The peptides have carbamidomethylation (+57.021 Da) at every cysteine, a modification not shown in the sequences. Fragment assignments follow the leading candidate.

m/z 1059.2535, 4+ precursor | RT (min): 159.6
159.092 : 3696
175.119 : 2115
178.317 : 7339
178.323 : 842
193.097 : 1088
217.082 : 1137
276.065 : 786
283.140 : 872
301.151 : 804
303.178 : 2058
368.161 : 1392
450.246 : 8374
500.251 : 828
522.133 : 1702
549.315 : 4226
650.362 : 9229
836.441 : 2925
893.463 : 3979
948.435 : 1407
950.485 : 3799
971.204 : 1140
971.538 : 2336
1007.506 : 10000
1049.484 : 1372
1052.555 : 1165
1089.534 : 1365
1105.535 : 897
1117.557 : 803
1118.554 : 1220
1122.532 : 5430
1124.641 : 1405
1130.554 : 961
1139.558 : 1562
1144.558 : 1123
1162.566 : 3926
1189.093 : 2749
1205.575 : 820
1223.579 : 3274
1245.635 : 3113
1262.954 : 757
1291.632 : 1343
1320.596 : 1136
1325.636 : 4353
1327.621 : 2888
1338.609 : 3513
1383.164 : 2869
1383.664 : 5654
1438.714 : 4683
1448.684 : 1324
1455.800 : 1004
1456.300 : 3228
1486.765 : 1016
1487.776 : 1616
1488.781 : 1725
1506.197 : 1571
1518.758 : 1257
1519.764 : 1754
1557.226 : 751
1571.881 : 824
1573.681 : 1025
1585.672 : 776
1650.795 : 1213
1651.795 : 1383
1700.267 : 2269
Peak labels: {"159.092": "imm. W", "175.119": "y1+", "193.097": "a2+", "217.082": "internal DT", "276.065": "internal DC", "303.178": "y2+", "368.161": "b3+", "450.246": "y3+", "522.133": "internal CDMD", "549.315": "y4+", "650.362": "y5+", "836.441": "y6+", "893.463": "y7+", "948.435": "b8+", "950.485": "y8+", "1007.506": "y9+", "1049.484": "b9+", "1122.532": "y10+", "1130.554": "b19-H2O++", "1139.558": "b19++", "1144.558": "b10-H2O+", "1162.566": "b10+", "1189.093": "b20++", "1205.575": "y11-H2O+", "1223.579": "y11+", "1245.635": "b21++", "1320.596": "y12-H2O+", "1325.636": "b11+", "1338.609": "y12+", "1383.164": "b23++", "1383.664": "b23++ M+1", "1438.714": "b12+", "1448.684": "b24++", "1506.197": "b25++", "1650.795": "b14+", "1651.795": "b14+ M+1"}
Likeliest peptide: GYFLSGWHTIYLPDCRPLTVLCDMDTDGGGWTVFQR - 90%
Molecular formula: C191H277N49O55S3 | Theoretical neutral mass: 4232.9547 Da | Bonds covered: 23 of 35 | Neutral mass: 4232.985 Da | Residues whose order the peaks leave open: G1-F3, L4-H8, P13-D14, C15-T19, C22-D23

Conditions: Organism of origin: Homo sapiens. Experimental condition: method: Orbitrap Fusion Lumos, trypsin digest, EThcD. The protease used was trypsin. Fragmentation technique: HCD.